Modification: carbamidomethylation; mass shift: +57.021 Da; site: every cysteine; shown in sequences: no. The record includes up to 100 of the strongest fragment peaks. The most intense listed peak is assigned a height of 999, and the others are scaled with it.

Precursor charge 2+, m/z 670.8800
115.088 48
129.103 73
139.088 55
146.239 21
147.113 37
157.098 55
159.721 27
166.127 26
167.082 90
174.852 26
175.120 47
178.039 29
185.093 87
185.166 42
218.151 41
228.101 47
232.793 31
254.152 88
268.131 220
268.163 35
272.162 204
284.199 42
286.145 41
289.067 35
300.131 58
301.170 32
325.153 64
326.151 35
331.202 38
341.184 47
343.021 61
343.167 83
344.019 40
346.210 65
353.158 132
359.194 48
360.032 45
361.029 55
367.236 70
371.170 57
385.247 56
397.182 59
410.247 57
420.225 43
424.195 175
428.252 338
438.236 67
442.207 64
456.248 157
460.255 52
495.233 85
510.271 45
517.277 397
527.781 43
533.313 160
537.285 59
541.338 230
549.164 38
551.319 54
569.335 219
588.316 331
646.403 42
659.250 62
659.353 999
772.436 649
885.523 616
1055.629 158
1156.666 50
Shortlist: {"PSTGLLIAAGGGGAAK": "90%"}
Elemental formula: C58H101N17O19
Monoisotopic mass: 1339.7460 Da
Intensity explained: 72%
Source protein: Guanine nucleotide-exchange factor SEC12 (PREB, Q9HCU5)
Location: 23-38
Organism: Homo sapiens
Neutral mass: 1339.745 Da
What each peak is: 659.353 -> y9; 772.436 -> y10; 885.523 -> y11; 517.277 -> y7; 428.252 -> a5; 588.316 -> y8; 541.338 -> a6; 268.131 -> b3-H2O; 569.335 -> b6; 272.162 -> y3-NH3; 1055.629 -> y13; 456.248 -> b5; 167.082 -> b2-H2O; 185.093 -> b2; 343.167 -> b4; 129.103 -> y1-H2O; 438.236 -> b5-H2O; 346.210 -> y4; 325.153 -> b4-H2O; 385.247 -> int. TGLL; 157.098 -> a2; 551.319 -> b6-H2O; 460.255 -> y6; 1156.666 -> y14; 359.194 -> int. STGL; 284.199 -> int. GLL; 286.145 -> b3; 218.151 -> y2; 147.113 -> y1

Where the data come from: Sample organism: Homo sapiens. The method of fragmentation was HCD.